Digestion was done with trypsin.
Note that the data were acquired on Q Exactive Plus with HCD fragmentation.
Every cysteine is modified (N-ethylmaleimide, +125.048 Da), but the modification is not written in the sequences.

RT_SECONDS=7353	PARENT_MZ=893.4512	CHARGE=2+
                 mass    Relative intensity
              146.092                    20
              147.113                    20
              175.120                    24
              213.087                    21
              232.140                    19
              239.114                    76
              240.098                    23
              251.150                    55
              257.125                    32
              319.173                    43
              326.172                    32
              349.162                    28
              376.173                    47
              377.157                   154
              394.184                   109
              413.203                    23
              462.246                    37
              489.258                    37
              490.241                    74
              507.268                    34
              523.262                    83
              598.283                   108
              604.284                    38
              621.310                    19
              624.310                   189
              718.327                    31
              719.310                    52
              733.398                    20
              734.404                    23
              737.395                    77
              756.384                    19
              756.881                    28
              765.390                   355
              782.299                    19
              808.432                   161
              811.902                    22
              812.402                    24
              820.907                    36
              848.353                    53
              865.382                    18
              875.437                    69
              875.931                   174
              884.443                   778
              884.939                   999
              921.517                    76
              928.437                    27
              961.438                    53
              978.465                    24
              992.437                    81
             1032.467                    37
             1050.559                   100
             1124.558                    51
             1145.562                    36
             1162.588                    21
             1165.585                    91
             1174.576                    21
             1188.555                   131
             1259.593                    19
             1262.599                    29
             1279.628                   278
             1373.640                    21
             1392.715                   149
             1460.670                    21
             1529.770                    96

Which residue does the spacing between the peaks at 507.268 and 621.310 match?
Taking the difference yields 114.042, in agreement with asparagine (N), residue mass 114.043.

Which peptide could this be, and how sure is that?
QQHLNDEIAITGFSGR (0.99)

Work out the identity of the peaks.
175.120 → y1
232.140 → y2
239.114 → b2-18
240.098 → b2-17
251.150 → internal-HL
257.125 → b2
319.173 → y3
376.173 → b3-18
377.157 → b3-17
394.184 → b3
489.258 → b4-18
490.241 → b4-17
507.268 → b4
523.262 → y5
604.284 → b5-17
621.310 → b5
624.310 → y6
718.327 → b6-18
719.310 → b6-17
737.395 → y7
756.384 → y14-18^2+
756.881 → y14-17^2+
765.390 → y14^2+
808.432 → y8
820.907 → y15-17^2+
848.353 → b7-17
865.382 → b7
884.443 → precursor-18^2+
884.939 → precursor-17^2+
921.517 → y9
961.438 → b8-17
978.465 → b8
1032.467 → b9-17
1050.559 → y10
1145.562 → b10-17
1162.588 → b10
1165.585 → y11
1262.599 → y12-17
1279.628 → y12
1392.715 → y13
1529.770 → y14
Probable co-eluting peptide: DPLSNAPVPISDEEM[Oxidation]R, 2+, precursor 893.42. Ions: b2 213.087, b3 326.172, b4 413.203, b6 598.283, y6 782.299, y8 992.437, y10 1188.555, y11 1259.593, y12 1373.640, y13 1460.670